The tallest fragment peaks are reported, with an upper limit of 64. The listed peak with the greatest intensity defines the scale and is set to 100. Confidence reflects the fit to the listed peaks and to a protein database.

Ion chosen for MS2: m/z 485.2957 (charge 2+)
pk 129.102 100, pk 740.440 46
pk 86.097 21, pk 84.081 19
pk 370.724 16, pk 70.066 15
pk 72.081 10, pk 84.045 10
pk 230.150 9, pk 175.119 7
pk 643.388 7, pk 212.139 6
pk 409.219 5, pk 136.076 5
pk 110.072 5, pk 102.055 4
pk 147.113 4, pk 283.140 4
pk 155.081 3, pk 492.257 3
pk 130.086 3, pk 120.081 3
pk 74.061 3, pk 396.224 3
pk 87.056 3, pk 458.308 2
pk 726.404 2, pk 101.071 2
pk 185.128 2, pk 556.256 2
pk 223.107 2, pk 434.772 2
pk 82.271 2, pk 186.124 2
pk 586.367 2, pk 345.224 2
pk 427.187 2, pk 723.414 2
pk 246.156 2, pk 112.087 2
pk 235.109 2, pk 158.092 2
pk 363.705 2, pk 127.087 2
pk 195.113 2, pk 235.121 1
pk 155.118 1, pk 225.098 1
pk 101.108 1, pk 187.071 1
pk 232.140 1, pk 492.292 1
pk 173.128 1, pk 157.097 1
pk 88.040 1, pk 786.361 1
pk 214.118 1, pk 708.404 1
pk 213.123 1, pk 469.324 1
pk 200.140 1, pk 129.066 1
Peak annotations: y1 +R at 175.12, y2 +G at 232.14, y3 +I at 345.22, y4 +L at 458.31, y5 +Q at 586.37, y6 +G at 643.39, y7 +P at 740.44, y7 2+ at 370.72, y8 2+ +K at 434.77, b2 +TK at 230.15, y1-NH3 at 158.09, y7-NH3 at 723.41, b2-H2O at 212.14, b2-NH3 at 213.12, a1 at 74.06, int. PGQ at 283.14, int. PGQL at 396.22, imm P at 70.07, imm Q-NH3 at 84.05, imm K-NH3 at 84.08, imm L/I at 86.10, imm Q at 101.07, imm K at 101.11, imm R-NH3 at 112.09
Potential peptides:
1) TKPGQLIGR: 99%
PTMs: none; Theoretical neutral mass: 968.5767 Da; Error: +0.1 ppm; Share of listed intensity explained: 49%; Cleavages seen: 8 of 8; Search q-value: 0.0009; From protein: 2-methylthioadenine synthetase (COPRO5265_0818, B5Y8R0); Measured neutral mass: 968.577 Da

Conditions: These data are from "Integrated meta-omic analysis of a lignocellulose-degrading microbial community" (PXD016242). enzyme=trypsin. MS/MS on Q Exactive, fragmentation by HCD.